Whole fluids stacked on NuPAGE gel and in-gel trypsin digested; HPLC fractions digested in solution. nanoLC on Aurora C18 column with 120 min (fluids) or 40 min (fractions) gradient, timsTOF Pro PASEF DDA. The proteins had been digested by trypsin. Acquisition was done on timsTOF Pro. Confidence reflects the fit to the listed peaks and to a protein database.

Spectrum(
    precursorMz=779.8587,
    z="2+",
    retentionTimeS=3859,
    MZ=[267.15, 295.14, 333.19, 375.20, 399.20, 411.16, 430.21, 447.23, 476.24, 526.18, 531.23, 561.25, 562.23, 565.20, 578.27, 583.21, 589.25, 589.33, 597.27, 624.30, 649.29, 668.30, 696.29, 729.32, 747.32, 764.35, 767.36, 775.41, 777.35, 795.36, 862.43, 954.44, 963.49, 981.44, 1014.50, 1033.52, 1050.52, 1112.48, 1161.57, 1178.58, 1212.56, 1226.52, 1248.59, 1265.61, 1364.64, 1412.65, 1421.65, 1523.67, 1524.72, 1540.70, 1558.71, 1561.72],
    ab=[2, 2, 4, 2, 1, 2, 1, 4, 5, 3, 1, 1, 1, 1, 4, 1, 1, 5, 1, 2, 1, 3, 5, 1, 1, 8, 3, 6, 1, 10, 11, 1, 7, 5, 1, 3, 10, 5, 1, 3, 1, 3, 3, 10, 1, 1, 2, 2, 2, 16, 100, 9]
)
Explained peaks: y2 +WK at 333.19, y3 +N at 447.23, y4 +M at 578.27, y5 +W at 764.35, y8 +GIV at 1033.52, y11 +TDD at 1364.64, y12 +G at 1421.65, b4 at 411.16, b5 +D at 526.18, b6 +G at 583.21, b7 +I at 696.29, b8 +V at 795.36, b9 +W at 981.44, b10 +M at 1112.48, b11 +N at 1226.52, y3-NH3 at 430.21, y4-NH3 at 561.25, y5-NH3 at 747.32, b6-H2O at 565.20, b8-H2O at 777.35, a7 at 668.30, a8 at 767.36, parent at 1558.71, VWMN internal at 531.23
Best match: HGTDDGIVWMNWK (prob. 99%)
Observed mass: 1557.703 Da | Residues the ladder does not order: T3-D4, W12-K13
Probably co-isolated: FFSQSTSWITAER [z=2] - y3 at 375.20, y4 at 476.24, y5 at 589.33, b5 at 597.27, y6 at 775.41, y8 at 963.49, y9 at 1050.52, y10 at 1178.58, y11 at 1265.61